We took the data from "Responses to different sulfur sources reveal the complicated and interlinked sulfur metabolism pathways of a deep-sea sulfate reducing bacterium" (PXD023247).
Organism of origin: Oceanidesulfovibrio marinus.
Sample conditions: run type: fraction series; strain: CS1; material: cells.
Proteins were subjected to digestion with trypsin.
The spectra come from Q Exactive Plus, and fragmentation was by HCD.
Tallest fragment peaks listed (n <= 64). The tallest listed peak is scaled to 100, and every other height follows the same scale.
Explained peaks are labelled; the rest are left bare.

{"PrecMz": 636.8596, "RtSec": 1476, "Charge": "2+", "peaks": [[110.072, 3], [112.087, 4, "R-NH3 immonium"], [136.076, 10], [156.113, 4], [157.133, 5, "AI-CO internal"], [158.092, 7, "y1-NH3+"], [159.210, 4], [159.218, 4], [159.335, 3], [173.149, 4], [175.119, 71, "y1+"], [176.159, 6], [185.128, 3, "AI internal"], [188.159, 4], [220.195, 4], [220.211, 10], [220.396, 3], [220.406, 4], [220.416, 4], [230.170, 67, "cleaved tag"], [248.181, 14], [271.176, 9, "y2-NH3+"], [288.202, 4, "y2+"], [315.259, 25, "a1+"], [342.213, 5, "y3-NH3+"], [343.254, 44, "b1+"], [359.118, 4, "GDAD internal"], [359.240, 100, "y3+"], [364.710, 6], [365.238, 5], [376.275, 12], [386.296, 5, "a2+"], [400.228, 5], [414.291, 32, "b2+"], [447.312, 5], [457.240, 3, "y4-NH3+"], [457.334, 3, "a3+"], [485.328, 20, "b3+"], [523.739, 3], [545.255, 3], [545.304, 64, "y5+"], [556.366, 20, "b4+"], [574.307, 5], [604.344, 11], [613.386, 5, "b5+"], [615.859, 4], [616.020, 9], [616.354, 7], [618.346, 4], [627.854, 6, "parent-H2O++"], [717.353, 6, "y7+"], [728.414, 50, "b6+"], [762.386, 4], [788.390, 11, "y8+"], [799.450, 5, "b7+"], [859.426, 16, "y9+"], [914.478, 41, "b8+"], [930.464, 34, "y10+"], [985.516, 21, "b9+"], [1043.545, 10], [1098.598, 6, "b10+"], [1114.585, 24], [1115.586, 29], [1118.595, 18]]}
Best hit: [+229.1629]-LAAAGDADAIR (99%)
Modifications: a TMT 6/10/11-plex tag on the N-terminus | Mass error: +0.8 ppm | Share of listed intensity explained: 74% | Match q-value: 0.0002 | Organism: Oceanidesulfovibrio marinus | Residues whose order the peaks leave open: none